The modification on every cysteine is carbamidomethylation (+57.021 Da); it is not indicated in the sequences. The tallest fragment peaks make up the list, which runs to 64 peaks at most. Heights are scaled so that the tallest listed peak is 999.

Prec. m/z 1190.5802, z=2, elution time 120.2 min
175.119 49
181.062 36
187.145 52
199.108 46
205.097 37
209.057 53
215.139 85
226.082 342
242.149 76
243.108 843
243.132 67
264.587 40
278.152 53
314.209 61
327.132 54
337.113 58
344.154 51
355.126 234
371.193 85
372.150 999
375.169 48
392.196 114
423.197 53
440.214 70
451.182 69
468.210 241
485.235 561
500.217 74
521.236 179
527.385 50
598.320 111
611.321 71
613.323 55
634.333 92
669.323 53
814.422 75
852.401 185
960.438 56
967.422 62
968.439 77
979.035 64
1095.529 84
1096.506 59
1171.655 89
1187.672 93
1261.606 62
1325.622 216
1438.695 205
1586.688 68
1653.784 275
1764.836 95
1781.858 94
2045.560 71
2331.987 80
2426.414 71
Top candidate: NQELLQSQLTEKDSMIENMK at M+1 [90%]
PTMs: none
Elemental formula: C98H167N27O37S2
Theoretical neutral mass: 2378.1458 Da
Annotated peaks:
372.150 b3
243.108 b2
485.235 b4
226.082 b2-NH3
1653.784 y14
468.210 b4-NH3
355.126 b3-NH3
1325.622 y11
1438.695 y12
852.401 y7
521.236 y4
392.196 y3
598.320 b5
1764.836 y15-NH3
1781.858 y15
634.333 y5
371.193 int QEL
215.139 int LT
1095.529 y9
242.149 int LQ
243.132 int EL
967.422 y8
278.152 y2
187.145 int LT-CO
344.154 a3
375.169 y3-NH3

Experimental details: Sample organism: Homo sapiens. Sample details: material: colon mucosa biopsy; clinical group: rheumatoid arthritis, gastrointestinal healthy; method: label-free LC-MS/MS, Q Exactive Plus, positive DDA. Cleavage enzyme: trypsin. Fragment ions were generated by HCD.